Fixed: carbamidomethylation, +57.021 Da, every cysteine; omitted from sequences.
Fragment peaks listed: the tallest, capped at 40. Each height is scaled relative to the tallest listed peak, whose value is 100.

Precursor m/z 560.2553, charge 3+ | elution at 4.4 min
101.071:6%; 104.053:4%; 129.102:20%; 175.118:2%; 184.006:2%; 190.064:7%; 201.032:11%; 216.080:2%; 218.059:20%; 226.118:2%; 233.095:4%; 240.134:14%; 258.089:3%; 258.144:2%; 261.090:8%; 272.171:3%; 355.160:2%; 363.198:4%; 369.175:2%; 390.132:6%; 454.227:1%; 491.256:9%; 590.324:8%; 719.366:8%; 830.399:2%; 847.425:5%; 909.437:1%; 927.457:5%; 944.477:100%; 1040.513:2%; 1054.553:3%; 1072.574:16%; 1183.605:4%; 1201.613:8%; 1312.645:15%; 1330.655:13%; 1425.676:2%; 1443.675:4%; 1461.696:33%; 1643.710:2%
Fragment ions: 944.477 [y8], 1461.696 [y12], 218.059 [b2], 1072.574 [y9], 1312.645 [y11-H2O], 240.134 [int EK-H2O], 1330.655 [y11], 491.256 [y4], 261.090 [int ME], 1201.613 [y10], 719.366 [y6], 590.324 [y5], 190.064 [a2], 101.071 [immonium Q], 390.132 [int MEE], 847.425 [y7], 927.457 [y8-NH3], 1183.605 [y10-H2O], 363.198 [y3], 104.053 [immonium M], 233.095 [int ME-CO], 1443.675 [y12-H2O], 1054.553 [y9-H2O], 258.144 [int EK], 355.160 [int PQE], 175.118 [y1], 226.118 [int PQ], 830.399 [y7-NH3], 454.227 [int PQEV]
Hits: {"GCMEEKPQEVQTSR": 0.99}
Chemical formula: C66H111N21O26S2
Calculated mass: 1677.7451 Da
Matched intensity: 87%

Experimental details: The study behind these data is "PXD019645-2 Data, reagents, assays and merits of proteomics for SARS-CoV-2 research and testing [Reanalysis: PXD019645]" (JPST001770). Proteolytic enzyme: trypsin. Measured on Orbitrap Fusion Lumos.